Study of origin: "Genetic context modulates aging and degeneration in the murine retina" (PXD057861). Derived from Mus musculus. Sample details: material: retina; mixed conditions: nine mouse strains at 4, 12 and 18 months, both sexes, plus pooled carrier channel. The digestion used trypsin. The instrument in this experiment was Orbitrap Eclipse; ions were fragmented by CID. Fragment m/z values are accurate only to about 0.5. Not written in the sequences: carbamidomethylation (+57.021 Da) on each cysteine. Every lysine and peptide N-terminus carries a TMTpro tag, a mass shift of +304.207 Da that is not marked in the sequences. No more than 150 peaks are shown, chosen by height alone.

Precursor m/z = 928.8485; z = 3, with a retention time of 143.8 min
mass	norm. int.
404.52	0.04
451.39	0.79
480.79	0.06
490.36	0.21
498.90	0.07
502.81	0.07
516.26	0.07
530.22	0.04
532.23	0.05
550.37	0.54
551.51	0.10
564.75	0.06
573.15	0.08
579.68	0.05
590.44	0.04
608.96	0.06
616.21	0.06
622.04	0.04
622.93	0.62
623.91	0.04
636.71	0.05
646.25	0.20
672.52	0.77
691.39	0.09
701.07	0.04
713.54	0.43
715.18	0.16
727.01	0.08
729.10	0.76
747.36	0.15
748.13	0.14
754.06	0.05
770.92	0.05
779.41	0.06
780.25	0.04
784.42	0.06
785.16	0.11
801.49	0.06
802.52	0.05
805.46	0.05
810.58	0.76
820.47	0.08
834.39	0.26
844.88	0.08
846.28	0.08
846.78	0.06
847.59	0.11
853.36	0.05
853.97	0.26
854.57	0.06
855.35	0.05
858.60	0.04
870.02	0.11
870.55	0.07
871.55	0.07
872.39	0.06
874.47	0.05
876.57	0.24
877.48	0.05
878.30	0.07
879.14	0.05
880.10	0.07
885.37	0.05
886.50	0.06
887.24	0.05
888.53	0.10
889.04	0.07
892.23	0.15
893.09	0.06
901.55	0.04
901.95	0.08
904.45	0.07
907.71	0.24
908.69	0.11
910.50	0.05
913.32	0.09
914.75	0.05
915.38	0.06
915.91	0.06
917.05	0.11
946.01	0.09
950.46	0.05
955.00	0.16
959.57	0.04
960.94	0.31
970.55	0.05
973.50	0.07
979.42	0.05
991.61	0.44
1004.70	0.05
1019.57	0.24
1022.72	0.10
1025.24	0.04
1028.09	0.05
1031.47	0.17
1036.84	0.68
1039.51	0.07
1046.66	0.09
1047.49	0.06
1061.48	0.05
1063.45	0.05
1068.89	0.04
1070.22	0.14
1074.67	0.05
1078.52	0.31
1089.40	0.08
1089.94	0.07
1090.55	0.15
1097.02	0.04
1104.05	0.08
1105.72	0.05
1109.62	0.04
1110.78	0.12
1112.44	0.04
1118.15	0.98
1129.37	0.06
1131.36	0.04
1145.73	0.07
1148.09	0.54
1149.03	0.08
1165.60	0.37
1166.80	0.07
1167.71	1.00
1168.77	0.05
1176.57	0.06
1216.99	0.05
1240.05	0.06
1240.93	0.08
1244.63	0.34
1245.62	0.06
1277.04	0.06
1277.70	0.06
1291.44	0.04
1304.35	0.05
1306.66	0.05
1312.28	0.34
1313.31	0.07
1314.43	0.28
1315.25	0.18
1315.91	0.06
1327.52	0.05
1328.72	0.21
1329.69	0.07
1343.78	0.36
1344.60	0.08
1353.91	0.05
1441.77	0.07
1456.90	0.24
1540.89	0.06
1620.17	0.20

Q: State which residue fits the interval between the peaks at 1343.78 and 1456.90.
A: The peaks are 113.12 apart, matching leucine or isoleucine (L/I) with residue mass 113.08.

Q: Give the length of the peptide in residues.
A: Length: 19 residues.

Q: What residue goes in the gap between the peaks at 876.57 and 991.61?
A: The spacing comes out at 115.04. That corresponds to aspartate (D), residue mass 115.03.

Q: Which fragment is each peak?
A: 451.39 = y1 +K | 550.37 = y2 +V | 713.54 = y3 +Y | 876.57 = y4 +Y | 991.61 = y5 +D | 1078.52 = y6 +S | 1165.60 = y7 +S | 1328.72 = y8 +Y | 1441.77 = y9 +L | 1540.89 = y10 +V | 770.92 = y10++ | 820.47 = y11++ +V | 913.32 = y13++ +AN | 1148.09 = y17++ | 590.44 = b3 +VSV | 847.59 = b5 +EQ | 1145.73 = b8 +IAN | 1244.63 = b9 +V | 622.93 = b9++ | 1343.78 = b10 +V | 672.52 = b10++ | 1456.90 = b11 +L | 729.10 = b11++ | 810.58 = b12++ +Y | 853.97 = b13++ +S | 955.00 = b15++ +SD | 1036.84 = b16++ +Y | 1118.15 = b17++ +Y | 1167.71 = b18++ +V | 888.53 = b14-H2O++ | 946.01 = b15-H2O++ | 551.51 = y2 isotope | 1166.80 = y7 isotope | 1245.62 = b9 isotope | 1329.69 = y8 isotope | 1344.60 = b10 isotope

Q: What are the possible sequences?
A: VSVEQIANVVLYSSDYYVK
Reliability: 0.99

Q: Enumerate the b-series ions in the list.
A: b3, b5, b8, b9, b10, b11, b12, b13, b15, b16, b17 and b18.